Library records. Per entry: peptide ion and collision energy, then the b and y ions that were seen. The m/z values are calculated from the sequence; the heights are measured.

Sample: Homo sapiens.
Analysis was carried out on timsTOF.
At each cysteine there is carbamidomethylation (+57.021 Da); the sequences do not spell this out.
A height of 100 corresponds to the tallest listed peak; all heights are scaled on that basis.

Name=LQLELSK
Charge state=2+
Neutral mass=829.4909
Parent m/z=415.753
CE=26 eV
# M/Z,rel. int.,assignment
234.1448,11,y2+
242.1499,25,b2+
347.2289,32,y3+
355.2340,12,b3+
476.2715,31,y4+
484.2766,10,b4+
589.3555,72,y5+
597.3607,12,b5+
717.4141,100,y6+
//

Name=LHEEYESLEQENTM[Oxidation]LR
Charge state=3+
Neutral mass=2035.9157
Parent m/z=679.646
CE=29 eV
# M/Z,rel. int.,assignment
401.1743,70,b6++
435.2384,60,y3+
501.2324,59,b8++
518.7401,23,y8++
536.2861,47,y4+
629.7830,54,b10++
650.3290,78,y5+
672.2988,59,b5+
694.3043,100,b11++
779.3716,83,y6+
801.3414,43,b6+
801.8495,54,b13++
888.3734,17,b7+
907.4302,6,y7+
1001.4575,56,b8+
1036.4728,44,y8+
1130.5000,6,b9+
1258.5586,21,b10+
//

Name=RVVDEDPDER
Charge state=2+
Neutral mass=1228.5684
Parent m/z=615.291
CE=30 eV
# M/Z,rel. int.,assignment
304.1616,55,y2+
355.2452,44,b3+
470.2722,23,b4+
516.2413,65,y4+
599.3148,27,b5+
714.3417,73,b6+
760.3108,44,y6+
811.3945,36,b7+
926.4214,100,b8+
974.4061,39,y8+
1055.4640,32,b9+
//

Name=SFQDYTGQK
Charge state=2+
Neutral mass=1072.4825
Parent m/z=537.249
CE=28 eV
# M/Z,rel. int.,assignment
332.1928,25,y3+
433.2405,29,y4+
596.3038,14,y5+
641.2566,33,b5+
711.3308,100,y6+
839.3894,97,y7+
//

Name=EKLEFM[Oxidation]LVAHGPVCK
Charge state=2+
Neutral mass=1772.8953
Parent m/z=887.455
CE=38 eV
# M/Z,rel. int.,assignment
560.2861,44,y5+
647.3399,48,b5+
697.3450,20,y6+
768.3821,41,y7+
980.5346,75,y9+
1006.5278,67,b8+
1077.5649,41,b9+
1127.5699,42,y10+
1271.6453,51,b11+
1274.6384,43,y11+
1403.6810,100,y12+
1516.7650,48,y13+
//

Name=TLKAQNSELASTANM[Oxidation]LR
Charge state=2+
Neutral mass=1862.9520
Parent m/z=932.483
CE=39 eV
# M/Z,rel. int.,assignment
414.2711,100,b4+
620.3185,91,y5+
808.3982,81,y7+
872.4472,93,b8+
879.4353,69,y8+
992.5193,16,y9+
1056.5684,67,b10+
1121.5619,79,y10+
1208.5940,69,y11+
1322.6368,37,y12+
//

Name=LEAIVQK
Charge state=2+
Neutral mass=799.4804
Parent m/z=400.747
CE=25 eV
# M/Z,rel. int.,assignment
275.1714,52,y2+
314.1711,63,b3+
374.2398,60,y3+
487.3239,39,y4+
558.3610,100,y5+
687.4036,67,y6+
//

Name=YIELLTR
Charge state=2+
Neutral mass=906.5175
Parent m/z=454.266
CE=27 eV
# M/Z,rel. int.,assignment
277.1547,45,b2+
389.2507,45,y3+
406.1973,37,b3+
502.3347,45,y4+
631.3774,100,y5+
632.3654,53,b5+
744.4614,45,y6+
//

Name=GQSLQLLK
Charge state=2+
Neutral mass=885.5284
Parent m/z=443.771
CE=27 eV
# M/Z,rel. int.,assignment
260.1969,27,y2+
373.2809,48,y3+
501.3395,29,y4+
614.4236,39,y5+
701.4556,100,y6+
//